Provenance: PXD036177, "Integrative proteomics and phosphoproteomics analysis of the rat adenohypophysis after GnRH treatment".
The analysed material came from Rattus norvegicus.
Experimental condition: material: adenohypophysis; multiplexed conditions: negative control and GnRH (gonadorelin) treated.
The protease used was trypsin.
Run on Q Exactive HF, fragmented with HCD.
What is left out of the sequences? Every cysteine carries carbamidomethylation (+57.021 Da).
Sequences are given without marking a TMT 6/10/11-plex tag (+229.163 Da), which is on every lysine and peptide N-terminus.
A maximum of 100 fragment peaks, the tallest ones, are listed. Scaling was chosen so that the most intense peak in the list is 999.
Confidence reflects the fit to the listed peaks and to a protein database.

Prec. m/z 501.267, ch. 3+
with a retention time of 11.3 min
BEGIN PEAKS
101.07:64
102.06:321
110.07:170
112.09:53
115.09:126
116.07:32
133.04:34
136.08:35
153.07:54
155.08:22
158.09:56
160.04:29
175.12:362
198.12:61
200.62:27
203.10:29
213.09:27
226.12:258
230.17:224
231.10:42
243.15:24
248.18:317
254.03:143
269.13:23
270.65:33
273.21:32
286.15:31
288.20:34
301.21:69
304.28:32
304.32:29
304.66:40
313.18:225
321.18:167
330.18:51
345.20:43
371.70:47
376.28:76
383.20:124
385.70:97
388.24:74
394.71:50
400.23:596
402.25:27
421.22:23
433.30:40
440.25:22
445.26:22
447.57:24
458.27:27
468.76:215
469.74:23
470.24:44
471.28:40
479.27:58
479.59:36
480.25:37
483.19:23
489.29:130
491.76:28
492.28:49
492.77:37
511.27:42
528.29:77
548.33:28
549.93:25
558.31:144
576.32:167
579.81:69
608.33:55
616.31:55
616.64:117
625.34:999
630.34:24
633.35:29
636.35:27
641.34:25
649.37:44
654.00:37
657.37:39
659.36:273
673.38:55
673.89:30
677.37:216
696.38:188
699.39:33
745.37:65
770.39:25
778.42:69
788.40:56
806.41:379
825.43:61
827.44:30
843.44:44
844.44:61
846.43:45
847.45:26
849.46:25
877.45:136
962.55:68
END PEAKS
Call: ASTSTEAPQPQR
Estimated confidence: very high, 99%
Modified residues: only the fixed ones
Molecular formula: C59[13C]4H105N18[15N]O23
Theoretical neutral mass: 1500.7735 Da
Backbone bonds with an ion: 10 of 11
Protein: Lipopolysaccharide-responsive and beige-like anchor protein (Lrba, A0A0G2JYR4)
Measured neutral mass: 1500.779 Da
Order not fixed by the main ion series: P10-Q11
Assignments:
ion	m/z
immonium Q	101.07
immonium E	102.06
immonium R-NH3	112.09
y1-NH3	158.09
y1	175.12
int PQ-CO	198.12
y3^2	200.62
int TE-CO	203.10
int TE-H2O	213.09
int PQ	226.12
intact tag	230.17
int TE	231.10
a1	273.21
y2-NH3	286.15
b1	301.21
y5-NH3^2	304.66
y5^2	313.18
y3-NH3	383.20
b2	388.24
y3	400.23
b3-H2O	471.28
b3	489.29
y4-NH3	511.27
y4	528.29
a4	548.33
b4-H2O	558.31
b4	576.32
y5	625.34
a5	649.37
b5-H2O	659.36
b5	677.37
y6	696.38
a6	778.42
b6-H2O	788.40
b6	806.41
y7	825.43
b7	877.45